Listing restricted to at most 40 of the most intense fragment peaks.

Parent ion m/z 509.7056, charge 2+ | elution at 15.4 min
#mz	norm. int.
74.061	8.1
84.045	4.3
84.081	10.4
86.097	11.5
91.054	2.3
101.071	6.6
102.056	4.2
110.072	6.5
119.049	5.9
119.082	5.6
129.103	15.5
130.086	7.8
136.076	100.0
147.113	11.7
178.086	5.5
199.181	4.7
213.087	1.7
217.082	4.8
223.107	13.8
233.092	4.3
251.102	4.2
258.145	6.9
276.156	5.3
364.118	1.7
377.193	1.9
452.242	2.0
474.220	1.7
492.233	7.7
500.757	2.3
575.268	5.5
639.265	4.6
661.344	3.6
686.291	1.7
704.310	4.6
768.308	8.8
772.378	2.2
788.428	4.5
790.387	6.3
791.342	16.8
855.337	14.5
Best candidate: YSEM(+15.99)SEEK, 99%
Mods: oxidation on M4
Elemental formula: C41H63N9O19S
Monoisotopic mass: 1017.3961 Da
Error: +0.5 ppm
Explained intensity: 76%
Bonds covered: 6 of 7
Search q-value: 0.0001
Taxon: Homo sapiens
Precursor neutral mass: 1017.397 Da
Residues the ladder does not order: S5-E6
Labelled peaks: 84.045 = Imm-E-H2O, 84.081 = Imm-K-NH3, 102.056 = Imm-E, 129.103 = y1-H2O+, 130.086 = y1-NH3+, 136.076 = Imm-Y, 147.113 = y1+, 217.082 = internal SE, 223.107 = a2+, 233.092 = b2-H2O+, 251.102 = b2+, 258.145 = y2-H2O+, 276.156 = y2+, 364.118 = internal SEM(+15.99), 474.220 = y4-H2O+, 492.233 = y4+, 575.268 = y5-CH4SO+, 639.265 = y5+, 704.310 = y6-CH4SO+, 768.308 = y6+, 791.342 = y7-CH4SO+, 855.337 = y7+

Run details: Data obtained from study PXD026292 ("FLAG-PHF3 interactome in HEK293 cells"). In terms of species, the sample is from Homo sapiens. Experimental condition: strain: HEK293T; material: cells (anti-FLAG immunoprecipitate); treatment: empty vector control; time: 48 h after transfection; extract: glycine eluate, trypsin digest. The enzyme used for digestion was trypsin. Precursors were fragmented using HCD; instrument: Q Exactive.